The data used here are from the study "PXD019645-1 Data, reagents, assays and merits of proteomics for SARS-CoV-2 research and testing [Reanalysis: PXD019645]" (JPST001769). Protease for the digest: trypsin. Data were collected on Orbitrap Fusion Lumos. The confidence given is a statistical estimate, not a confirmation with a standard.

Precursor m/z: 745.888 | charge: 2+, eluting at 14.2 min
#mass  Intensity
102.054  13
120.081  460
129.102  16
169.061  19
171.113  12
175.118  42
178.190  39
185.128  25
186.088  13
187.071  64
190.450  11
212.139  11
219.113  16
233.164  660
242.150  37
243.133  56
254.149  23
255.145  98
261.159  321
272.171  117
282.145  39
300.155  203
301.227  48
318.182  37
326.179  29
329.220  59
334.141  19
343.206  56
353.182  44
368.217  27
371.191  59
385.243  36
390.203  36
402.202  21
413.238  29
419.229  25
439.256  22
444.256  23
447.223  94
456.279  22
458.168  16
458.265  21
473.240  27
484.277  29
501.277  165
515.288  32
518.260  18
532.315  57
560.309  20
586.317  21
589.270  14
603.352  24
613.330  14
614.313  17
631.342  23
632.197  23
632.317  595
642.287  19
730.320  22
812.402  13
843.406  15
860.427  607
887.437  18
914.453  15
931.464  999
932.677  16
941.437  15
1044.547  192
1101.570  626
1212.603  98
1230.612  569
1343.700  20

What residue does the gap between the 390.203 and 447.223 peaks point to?
A difference of 57.020 is observed; it matches glycine (G), residue mass 57.021.

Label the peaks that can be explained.
175.12 -> y1+, 272.17 -> y2+, 343.21 -> y3+, 444.26 -> y4+, 501.28 -> y5+, 632.32 -> y6+, 860.43 -> y8+, 931.46 -> y9+, 1044.55 -> y10+, 1101.57 -> y11+, 1230.61 -> y12+, 1343.70 -> y13+, 261.16 -> b2+, 390.20 -> b3+, 447.22 -> b4+, 560.31 -> b5+, 631.34 -> b6+, 255.15 -> y2-NH3+, 326.18 -> y3-NH3+, 730.32 -> y7-NH3+, 843.41 -> y8-NH3+, 1212.60 -> y12-H2O+, 613.33 -> b6-H2O+, 233.16 -> a2+, 419.23 -> a4+, 532.32 -> a5+, 603.35 -> a6+, 169.06 -> internal-EG-H2O, 171.11 -> internal-GL, 185.13 -> internal-LA, 187.07 -> internal-EG, 242.15 -> internal-GLA, 243.13 -> internal-LE, 282.15 -> internal-LEG-H2O, 300.16 -> internal-LEG, 371.19 -> internal-EGLA, 413.24 -> internal-LEGL, 102.05 -> imm(E), 120.08 -> imm(F)

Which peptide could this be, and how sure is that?
FLEGLALDMGTAPR
Probability correct: 99%

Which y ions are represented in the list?
y1, y2, y3, y4, y5, y6, y8, y9, y10, y11, y12 and y13.